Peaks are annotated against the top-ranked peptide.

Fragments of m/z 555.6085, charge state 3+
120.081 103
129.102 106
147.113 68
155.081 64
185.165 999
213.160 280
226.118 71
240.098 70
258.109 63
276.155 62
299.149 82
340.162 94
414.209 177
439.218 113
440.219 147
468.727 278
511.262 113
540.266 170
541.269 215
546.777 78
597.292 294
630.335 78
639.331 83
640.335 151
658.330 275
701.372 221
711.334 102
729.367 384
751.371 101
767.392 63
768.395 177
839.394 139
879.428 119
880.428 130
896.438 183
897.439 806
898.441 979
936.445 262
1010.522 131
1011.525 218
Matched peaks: 120.081 Imm-F, 226.118 APG internal, 240.098 AGE-H2O internal, 258.109 AGE internal, 299.149 y(5)^2, 340.162 PGAN internal, 414.209 b(4), 468.727 y(9)^2, 511.262 b(5), 597.292 y(5), 630.335 a(6), 658.330 b(6), 701.372 a(7), 711.334 y(6), 729.367 b(7), 839.394 y(8), 936.445 y(9)
Candidate sequences:
1. RAGEPFAPGANPMHGR (prob. 90%)
PTMs: none | Chemical formula: C71H109N25O20S | Error: +2.1 ppm | Observed mass: 1663.804 Da | Residues whose order the peaks leave open: R1-E4, G9-A10, P12-R16
Probable co-eluting peptide: VIEQVTYEK, 2+, precursor 554.80. Ions: 147.113 y(1), 213.160 b(2), 276.155 y(2), 439.218 y(3), 540.266 y(4), 639.331 y(5), 767.392 y(6), 896.438 y(7)

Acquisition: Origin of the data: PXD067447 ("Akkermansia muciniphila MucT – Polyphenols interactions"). Sample: Akkermansia muciniphila ATCC BAA-835. Digestion: trypsin. Fragmentation was carried out by HCD, with Orbitrap Exploris 480 as the instrument.